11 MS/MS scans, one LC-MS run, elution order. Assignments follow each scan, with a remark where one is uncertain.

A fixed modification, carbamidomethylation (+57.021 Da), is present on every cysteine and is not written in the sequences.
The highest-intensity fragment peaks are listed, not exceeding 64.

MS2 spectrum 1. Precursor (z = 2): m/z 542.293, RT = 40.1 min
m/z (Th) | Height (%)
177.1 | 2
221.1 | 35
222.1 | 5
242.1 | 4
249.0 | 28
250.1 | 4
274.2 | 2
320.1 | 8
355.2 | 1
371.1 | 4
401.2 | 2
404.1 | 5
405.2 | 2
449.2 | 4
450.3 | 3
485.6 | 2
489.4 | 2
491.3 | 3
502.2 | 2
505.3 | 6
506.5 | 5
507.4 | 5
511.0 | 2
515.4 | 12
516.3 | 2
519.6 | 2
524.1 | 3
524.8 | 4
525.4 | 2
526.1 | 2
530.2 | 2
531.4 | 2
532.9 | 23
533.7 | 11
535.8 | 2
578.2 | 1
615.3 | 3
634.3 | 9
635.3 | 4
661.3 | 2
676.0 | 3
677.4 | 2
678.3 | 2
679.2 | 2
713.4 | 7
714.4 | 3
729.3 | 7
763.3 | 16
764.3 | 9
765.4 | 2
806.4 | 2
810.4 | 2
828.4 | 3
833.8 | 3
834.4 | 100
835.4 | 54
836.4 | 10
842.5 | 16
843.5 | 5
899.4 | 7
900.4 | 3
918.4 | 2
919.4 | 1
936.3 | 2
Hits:
* ALADPNLDVR: probable
Matched intensity: 5%
Cleavages seen: 3 of 9
Precursor neutral mass: 1082.571 Da
Annotated peaks: 899.4 -> y8, 713.4 -> y6, 714.4 -> y6 isotope, 828.4 -> y7, 900.4 -> y8 isotope, 677.4 -> b7-H2O

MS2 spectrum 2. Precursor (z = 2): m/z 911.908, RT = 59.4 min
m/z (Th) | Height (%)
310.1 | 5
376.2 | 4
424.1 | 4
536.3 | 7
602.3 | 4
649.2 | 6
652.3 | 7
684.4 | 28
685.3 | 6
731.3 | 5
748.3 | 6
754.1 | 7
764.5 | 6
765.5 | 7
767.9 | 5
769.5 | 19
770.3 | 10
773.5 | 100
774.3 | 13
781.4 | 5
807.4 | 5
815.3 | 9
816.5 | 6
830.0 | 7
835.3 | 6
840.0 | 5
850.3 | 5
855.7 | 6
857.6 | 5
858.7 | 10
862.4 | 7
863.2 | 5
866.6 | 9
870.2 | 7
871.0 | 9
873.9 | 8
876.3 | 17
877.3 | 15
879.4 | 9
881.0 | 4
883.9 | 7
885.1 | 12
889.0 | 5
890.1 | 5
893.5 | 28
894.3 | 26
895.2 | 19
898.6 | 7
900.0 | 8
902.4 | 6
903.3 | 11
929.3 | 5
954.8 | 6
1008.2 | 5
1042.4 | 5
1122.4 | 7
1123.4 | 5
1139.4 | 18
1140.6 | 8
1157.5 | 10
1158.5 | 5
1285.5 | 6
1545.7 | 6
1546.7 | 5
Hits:
* YNPYQDLNMPYNYK: confident
Matched intensity: 40%
Cleavages seen: 9 of 13
Precursor neutral mass: 1821.801 Da
Annotated peaks: 773.5 -> y12++, 684.4 -> y5, 1139.4 -> b9, 876.3 -> b7-H2O, 1157.5 -> y9, 815.3 -> y6, 1122.4 -> b9-NH3, 1285.5 -> y10, 1545.7 -> y12, 649.2 -> b5-NH3, 816.5 -> y6 isotope, 685.3 -> y5 isotope, 929.3 -> y7, 1123.4 -> b9-NH3 isotope, 1546.7 -> y12 isotope, 1042.4 -> y8, 1158.5 -> y9 isotope, 310.1 -> y2, 781.4 -> b6, 424.1 -> y3

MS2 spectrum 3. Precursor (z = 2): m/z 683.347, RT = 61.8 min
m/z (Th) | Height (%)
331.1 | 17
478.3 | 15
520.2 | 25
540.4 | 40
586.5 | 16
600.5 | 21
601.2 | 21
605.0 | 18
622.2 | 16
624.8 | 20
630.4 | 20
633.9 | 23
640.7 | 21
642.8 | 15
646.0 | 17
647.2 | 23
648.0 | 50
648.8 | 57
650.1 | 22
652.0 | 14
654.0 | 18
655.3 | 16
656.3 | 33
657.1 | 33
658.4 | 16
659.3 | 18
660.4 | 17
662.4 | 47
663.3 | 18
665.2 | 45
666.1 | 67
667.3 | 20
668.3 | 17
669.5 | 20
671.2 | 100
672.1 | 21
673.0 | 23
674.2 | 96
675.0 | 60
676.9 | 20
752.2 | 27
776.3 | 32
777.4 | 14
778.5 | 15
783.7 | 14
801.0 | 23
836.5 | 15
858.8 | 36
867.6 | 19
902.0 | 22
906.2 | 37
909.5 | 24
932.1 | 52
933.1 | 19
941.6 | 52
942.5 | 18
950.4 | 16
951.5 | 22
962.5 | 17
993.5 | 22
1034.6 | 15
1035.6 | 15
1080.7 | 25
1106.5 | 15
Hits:
* VGESSEDIAAFLK: confident
Matched intensity: 17%
Cleavages seen: 7 of 12
Precursor neutral mass: 1364.679 Da
Annotated peaks: 674.2 -> parent-H2O++, 662.4 -> y6, 906.2 -> y8, 1080.7 -> y10, 633.9 -> y12++, 993.5 -> y9, 663.3 -> y6 isotope, 478.3 -> y4, 1106.5 -> b11

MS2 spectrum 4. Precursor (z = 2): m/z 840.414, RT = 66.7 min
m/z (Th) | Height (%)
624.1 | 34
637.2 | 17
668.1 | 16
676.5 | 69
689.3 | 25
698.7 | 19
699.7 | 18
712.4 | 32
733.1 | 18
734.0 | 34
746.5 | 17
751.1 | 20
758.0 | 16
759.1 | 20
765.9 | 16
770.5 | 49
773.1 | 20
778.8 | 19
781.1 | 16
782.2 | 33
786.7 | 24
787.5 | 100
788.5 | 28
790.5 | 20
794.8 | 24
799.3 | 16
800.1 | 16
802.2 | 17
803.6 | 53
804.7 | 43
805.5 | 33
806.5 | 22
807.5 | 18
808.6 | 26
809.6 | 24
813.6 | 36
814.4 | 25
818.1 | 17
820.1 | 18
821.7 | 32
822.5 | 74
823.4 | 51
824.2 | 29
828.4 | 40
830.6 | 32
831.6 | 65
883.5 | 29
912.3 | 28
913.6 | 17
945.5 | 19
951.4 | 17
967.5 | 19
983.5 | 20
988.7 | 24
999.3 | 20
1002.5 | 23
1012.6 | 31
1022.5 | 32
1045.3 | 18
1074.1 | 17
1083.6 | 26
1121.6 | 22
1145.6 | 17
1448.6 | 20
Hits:
* NTETLVADFGESAIGR: probable
Matched intensity: 13%
Cleavages seen: 6 of 15
Precursor neutral mass: 1678.813 Da
Annotated peaks: 831.6 -> parent-H2O++, 712.4 -> b7-NH3, 1022.5 -> y10, 689.3 -> y7, 1121.6 -> y11, 1448.6 -> b14, 733.1 -> y14++, 951.4 -> y9

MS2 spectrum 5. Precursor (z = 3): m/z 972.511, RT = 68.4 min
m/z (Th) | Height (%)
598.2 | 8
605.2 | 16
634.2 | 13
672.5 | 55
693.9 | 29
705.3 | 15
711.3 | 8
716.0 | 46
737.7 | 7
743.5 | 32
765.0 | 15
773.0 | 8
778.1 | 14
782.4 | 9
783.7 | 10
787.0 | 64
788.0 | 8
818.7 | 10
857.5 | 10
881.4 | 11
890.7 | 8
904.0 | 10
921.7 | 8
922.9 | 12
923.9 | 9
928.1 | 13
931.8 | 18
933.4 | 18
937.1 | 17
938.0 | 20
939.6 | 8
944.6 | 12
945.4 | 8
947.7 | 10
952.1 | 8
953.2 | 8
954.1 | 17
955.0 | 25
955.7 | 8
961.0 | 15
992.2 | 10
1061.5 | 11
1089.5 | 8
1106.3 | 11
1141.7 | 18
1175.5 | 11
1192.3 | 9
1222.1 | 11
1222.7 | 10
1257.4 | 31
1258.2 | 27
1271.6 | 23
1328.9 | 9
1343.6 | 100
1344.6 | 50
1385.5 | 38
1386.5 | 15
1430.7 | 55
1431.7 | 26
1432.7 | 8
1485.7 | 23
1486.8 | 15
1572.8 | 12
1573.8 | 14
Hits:
* SFIEKPNCIILAVSPANQDLATSDAIK: confident
Matched intensity: 61%
Cleavages seen: 14 of 26
Precursor neutral mass: 2914.511 Da
Annotated peaks: 1343.6 -> y13, 787.0 -> b14++, 672.5 -> y13++, 1430.7 -> y14, 1344.6 -> y13 isotope, 716.0 -> y14++, 1385.5 -> b26++, 743.5 -> b13++, 693.9 -> b12++, 1431.7 -> y14 isotope, 1485.7 -> b13, 933.4 -> y9, 1141.7 -> b21++, 605.2 -> b5, 1486.8 -> b13 isotope, 705.3 -> y7, 1573.8 -> b14 isotope, 634.2 -> y6, 928.1 -> b17++, 1572.8 -> b14, 1061.5 -> y10, 1175.5 -> y11, 857.5 -> y17++, 992.2 -> b18++, 1192.3 -> b22++, 1328.9 -> b25++, 1089.5 -> b9

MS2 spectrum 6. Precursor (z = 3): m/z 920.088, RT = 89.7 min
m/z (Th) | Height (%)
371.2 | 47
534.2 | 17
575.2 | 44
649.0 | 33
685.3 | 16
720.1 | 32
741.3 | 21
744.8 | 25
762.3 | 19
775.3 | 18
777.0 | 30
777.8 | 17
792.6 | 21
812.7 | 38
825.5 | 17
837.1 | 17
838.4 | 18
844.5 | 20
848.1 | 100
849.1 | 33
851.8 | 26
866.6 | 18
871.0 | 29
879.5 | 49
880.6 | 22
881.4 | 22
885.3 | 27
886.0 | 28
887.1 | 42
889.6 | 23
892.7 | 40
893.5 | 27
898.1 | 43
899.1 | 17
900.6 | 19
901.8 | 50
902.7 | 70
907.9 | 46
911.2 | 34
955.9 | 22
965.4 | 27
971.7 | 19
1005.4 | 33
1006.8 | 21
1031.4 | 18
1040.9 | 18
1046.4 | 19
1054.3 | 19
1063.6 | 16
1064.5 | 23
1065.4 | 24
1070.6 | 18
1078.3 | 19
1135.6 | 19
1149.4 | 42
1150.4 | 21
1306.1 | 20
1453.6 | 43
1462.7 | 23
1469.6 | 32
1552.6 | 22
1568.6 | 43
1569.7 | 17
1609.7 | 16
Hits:
* GFYTYDAFVAAANAFPGFGATGSNDAR: probable
Matched intensity: 29%
Cleavages seen: 10 of 26
Precursor neutral mass: 2757.242 Da
Annotated peaks: 848.1 -> y9 or y18++, 575.2 -> y12++, 1149.4 -> y12, 812.7 -> y17++, 649.0 -> y13++, 720.1 -> y7, 777.0 -> y16++, 965.4 -> b8, 1064.5 -> b9 or y22++, 1552.6 -> y16, 955.9 -> b18++, 1150.4 -> y12 isotope, 741.3 -> y15++, 1006.8 -> y21++, 1046.4 -> b9-H2O, 1070.6 -> b21++, 1609.7 -> b15

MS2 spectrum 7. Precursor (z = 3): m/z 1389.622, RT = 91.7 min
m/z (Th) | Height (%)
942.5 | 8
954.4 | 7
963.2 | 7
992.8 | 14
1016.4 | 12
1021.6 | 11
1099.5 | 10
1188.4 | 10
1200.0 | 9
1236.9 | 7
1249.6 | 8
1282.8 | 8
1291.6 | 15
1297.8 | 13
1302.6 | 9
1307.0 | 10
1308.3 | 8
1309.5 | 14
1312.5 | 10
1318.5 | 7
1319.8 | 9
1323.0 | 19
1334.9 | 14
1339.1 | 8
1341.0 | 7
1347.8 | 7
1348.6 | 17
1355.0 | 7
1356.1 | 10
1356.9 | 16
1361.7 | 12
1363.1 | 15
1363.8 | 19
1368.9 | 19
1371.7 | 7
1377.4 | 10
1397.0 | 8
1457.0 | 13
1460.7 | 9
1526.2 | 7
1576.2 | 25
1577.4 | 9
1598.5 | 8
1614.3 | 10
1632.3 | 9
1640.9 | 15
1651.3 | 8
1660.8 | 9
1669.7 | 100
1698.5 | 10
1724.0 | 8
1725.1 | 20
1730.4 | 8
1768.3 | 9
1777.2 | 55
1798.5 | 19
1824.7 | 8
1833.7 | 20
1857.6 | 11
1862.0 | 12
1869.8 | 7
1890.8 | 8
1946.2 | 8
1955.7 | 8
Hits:
* MQELLSQGETEEFFTSYDEVHESFDDMGLQENLLR: probable
Matched intensity: 37%
Cleavages seen: 11 of 34
Precursor neutral mass: 4165.844 Da
Annotated peaks: 1669.7 -> b14, 1777.2 -> y30++, 1576.2 -> y26++, 1833.7 -> y31++, 1323.0 -> y22++, 1640.9 -> y27++, 1016.4 -> b9 or y17++, 1857.6 -> b16, 1698.5 -> b29++, 1188.4 -> y10, 1099.5 -> b10-H2O, 942.5 -> y8, 1249.6 -> y21++, 1397.0 -> y23++

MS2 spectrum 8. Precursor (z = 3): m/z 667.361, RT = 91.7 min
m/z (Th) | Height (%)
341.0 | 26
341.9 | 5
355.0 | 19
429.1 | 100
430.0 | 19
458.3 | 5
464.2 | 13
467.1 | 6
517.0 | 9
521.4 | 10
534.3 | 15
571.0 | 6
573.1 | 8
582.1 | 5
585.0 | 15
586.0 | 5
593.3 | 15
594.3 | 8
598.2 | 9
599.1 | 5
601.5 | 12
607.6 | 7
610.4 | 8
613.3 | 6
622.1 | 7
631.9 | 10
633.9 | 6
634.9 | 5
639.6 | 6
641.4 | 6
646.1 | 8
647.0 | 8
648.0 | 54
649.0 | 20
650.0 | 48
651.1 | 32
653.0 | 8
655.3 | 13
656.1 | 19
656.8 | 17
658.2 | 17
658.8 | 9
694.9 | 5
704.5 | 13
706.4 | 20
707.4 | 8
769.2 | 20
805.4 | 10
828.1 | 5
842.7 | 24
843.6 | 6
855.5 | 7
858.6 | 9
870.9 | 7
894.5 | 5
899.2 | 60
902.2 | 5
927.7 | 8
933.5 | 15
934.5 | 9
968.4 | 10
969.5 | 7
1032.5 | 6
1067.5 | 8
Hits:
* VNAPTEDQIVQVLEFIGK: probable
Matched intensity: 37%
Cleavages seen: 11 of 17
Precursor neutral mass: 1999.061 Da
Annotated peaks: 899.2 -> b16++, 648.0 -> b12++, 842.7 -> b15++, 706.4 -> y6, 593.3 -> y5, 534.3 -> b10++, 933.5 -> y8, 704.5 -> b13++, 464.2 -> y4, 968.4 -> b9, 805.4 -> y7, 858.6 -> y15++, 934.5 -> y8 isotope, 598.2 -> b11++, 517.0 -> y9++, 927.7 -> b17++, 707.4 -> y6 isotope, 1067.5 -> b10, 969.5 -> b9 isotope, 1032.5 -> y9, 694.9 -> y12++

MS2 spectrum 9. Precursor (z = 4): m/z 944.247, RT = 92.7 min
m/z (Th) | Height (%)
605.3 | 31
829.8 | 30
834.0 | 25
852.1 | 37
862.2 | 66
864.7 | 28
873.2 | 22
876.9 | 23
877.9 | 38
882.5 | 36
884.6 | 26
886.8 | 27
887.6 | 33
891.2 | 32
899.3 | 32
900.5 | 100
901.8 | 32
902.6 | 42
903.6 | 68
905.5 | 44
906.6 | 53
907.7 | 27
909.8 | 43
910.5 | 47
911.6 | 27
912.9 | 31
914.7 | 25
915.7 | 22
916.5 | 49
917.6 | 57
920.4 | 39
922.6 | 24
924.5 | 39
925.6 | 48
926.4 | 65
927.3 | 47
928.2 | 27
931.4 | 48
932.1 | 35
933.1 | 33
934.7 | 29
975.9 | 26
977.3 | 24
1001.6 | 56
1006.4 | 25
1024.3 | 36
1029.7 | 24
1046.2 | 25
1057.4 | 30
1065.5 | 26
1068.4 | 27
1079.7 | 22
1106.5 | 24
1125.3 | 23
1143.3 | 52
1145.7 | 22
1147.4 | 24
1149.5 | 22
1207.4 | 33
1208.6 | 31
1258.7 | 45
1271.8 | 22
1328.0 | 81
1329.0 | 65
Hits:
* ASANPLDAAAAAAELKPLLVNPEGSGSGGDEPVVFGLLR: possible
Precursor neutral mass: 3772.959 Da
Annotated peaks: 900.5 -> y8, 917.6 -> y27+++, 1001.6 -> b21++, 1143.3 -> b24++, 1258.7 -> y12 or b27++, 882.5 -> b10 or y8-H2O, 1024.3 -> b12, 605.3 -> y5, 1029.7 -> y9

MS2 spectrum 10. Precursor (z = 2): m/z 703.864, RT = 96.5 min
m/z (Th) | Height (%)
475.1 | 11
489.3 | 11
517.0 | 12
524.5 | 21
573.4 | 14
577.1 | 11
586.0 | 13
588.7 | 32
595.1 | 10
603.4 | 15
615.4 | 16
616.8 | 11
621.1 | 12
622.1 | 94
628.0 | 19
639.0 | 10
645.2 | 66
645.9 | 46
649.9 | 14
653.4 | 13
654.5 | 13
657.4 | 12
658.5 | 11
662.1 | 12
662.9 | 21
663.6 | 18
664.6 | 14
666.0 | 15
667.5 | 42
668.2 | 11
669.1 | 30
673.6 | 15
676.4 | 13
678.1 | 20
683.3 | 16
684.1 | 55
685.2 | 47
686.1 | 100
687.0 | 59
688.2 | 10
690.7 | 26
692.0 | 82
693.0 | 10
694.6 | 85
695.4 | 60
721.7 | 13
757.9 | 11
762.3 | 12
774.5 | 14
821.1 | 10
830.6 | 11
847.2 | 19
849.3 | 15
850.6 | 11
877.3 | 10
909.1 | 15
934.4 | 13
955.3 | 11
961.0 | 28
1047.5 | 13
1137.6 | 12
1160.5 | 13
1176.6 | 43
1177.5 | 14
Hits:
* VM(+15.99)ASGDPFLLELV: probable
Matched intensity: 13%
Cleavages seen: 5 of 12
Precursor neutral mass: 1405.713 Da
Annotated peaks: 694.6 -> parent-H2O++, 1176.6 -> b11, 1177.5 -> b11 isotope, 1047.5 -> b10, 934.4 -> b9, 1160.5 -> y11, 577.1 -> b6, 830.6 -> y7

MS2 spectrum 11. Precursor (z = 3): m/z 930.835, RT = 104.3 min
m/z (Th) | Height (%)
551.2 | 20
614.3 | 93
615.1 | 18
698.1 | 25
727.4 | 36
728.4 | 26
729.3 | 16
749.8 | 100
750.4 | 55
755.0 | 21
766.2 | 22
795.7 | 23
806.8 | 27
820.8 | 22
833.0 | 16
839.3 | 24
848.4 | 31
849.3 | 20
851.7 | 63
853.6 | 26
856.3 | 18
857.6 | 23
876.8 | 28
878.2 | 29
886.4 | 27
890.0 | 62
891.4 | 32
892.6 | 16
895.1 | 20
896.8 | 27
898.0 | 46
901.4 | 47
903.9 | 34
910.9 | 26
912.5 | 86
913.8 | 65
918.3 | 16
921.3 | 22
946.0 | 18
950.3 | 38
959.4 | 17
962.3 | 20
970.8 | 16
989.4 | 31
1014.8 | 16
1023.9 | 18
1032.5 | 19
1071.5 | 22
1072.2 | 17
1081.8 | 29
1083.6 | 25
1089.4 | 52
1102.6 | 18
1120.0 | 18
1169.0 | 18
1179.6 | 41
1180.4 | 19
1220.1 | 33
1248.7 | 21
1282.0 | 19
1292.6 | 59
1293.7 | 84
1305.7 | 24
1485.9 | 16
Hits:
* AELGYNYGVVLIPEGLIDFIPEIQK: probable
Matched intensity: 32%
Cleavages seen: 9 of 24
Precursor neutral mass: 2789.483 Da
Annotated peaks: 749.8 -> y13++, 614.3 -> y5, 912.5 -> y16++, 1292.6 -> b12, 1089.4 -> b20++, 901.4 -> b17++, 1179.6 -> b11, 727.4 -> y6, 989.4 -> y8, 962.3 -> y17++, 1180.4 -> b11 isotope, 1032.5 -> b19++, 1102.6 -> y9, 1072.2 -> y19++

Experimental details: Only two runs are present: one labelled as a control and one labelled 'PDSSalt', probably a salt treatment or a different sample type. Proteolysis: trypsin. Fragment ions were generated by CID. Expect fragment mass errors of up to 0.5 m/z.